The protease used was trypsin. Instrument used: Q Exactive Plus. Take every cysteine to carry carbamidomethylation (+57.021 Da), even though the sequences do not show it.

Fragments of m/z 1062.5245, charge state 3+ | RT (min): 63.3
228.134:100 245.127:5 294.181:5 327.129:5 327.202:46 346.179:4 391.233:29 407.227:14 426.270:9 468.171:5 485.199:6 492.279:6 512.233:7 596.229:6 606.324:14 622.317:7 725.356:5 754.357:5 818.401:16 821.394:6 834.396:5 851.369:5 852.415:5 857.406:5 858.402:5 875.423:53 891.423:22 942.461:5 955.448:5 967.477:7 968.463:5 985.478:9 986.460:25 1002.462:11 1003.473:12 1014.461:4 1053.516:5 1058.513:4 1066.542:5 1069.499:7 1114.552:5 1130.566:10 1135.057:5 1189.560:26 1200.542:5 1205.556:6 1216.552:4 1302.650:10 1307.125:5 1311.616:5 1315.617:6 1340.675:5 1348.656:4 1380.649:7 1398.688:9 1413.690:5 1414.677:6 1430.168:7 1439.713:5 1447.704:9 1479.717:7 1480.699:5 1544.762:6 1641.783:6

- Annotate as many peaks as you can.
  - b2, 228.134
- PF internal, 245.127
- y2, 294.181
- PDN internal, 327.129
- b3, 327.202
- VVM[+15.9949] internal, 346.179
- y3, 391.233
- b4, 426.270
- y4, 492.279
- PLDAD internal, 512.233
- y5, 606.324
- y7, 818.401
- b15++, 821.394
- y8-H2O, 857.406
- y8-NH3, 858.402
- y8, 875.423
- b17++, 942.461
- y9-H2O, 985.478
- y9-NH3, 986.460
- y9, 1003.473
- b10, 1130.566
- y20++, 1135.057
- y10, 1189.560
- y11, 1302.650
- y23++, 1307.125
- y24++, 1380.649
- y12-H2O, 1413.690
- y12-NH3, 1414.677
- y25++, 1430.168
- y26++, 1479.717
- y13, 1544.762
- b15, 1641.783

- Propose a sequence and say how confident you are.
  VQVVM[+15.9949]NTEGRPLDADIELWQGPDNTPFK (prob. 99%)